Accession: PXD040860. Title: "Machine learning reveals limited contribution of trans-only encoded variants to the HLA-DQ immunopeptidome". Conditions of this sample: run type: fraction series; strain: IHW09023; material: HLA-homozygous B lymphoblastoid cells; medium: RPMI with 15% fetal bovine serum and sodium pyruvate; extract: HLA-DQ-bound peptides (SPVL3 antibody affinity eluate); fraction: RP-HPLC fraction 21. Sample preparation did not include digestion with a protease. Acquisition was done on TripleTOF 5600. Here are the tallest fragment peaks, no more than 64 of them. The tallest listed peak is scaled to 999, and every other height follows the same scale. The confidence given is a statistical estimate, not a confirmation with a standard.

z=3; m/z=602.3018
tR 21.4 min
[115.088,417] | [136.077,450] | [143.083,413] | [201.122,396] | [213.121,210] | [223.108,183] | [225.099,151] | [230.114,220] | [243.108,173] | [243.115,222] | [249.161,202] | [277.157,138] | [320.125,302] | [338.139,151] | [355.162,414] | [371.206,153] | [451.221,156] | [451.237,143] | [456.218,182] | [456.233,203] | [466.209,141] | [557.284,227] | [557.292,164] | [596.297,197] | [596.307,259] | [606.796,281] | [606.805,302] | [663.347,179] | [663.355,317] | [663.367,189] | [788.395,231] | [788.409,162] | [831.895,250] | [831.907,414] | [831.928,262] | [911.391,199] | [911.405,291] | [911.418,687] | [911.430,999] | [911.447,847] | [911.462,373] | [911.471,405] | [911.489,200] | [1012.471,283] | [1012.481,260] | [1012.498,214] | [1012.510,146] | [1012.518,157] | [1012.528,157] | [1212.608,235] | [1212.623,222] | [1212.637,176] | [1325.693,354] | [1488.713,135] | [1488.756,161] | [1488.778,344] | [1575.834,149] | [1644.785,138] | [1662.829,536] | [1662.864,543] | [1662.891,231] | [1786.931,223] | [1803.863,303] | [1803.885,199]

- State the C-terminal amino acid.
  H, histidine.

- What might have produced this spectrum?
  AASSYLSLTPEQWKSH
Conf.: firm

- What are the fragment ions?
  115.088 → a2+
136.077 → immonium Y
143.083 → b2+
225.099 → y2-H2O+
230.114 → b3+
243.108 → y2+
355.162 → PEQ internal
371.206 → y3+
451.221 → SSYL internal
456.218 → y7++
557.284 → y4+
596.297 → precursor-H2O+++
606.805 → y10++
663.347 → y11++
788.395 → y13++
831.907 → y14++
911.430 → y7+
1012.481 → y8+
1212.608 → y10+
1325.693 → y11+
1488.756 → y12+
1644.785 → y14-H2O+
1662.829 → y14+

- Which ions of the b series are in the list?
  b2 and b3.

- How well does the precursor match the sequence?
  Computed m/z 602.3003, giving +2.4 ppm error.

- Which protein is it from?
  Immunoglobulin lambda-1 light chain (P0DOX8), residues 177 to 192; the same sequence is also encoded elsewhere (other genes: 6).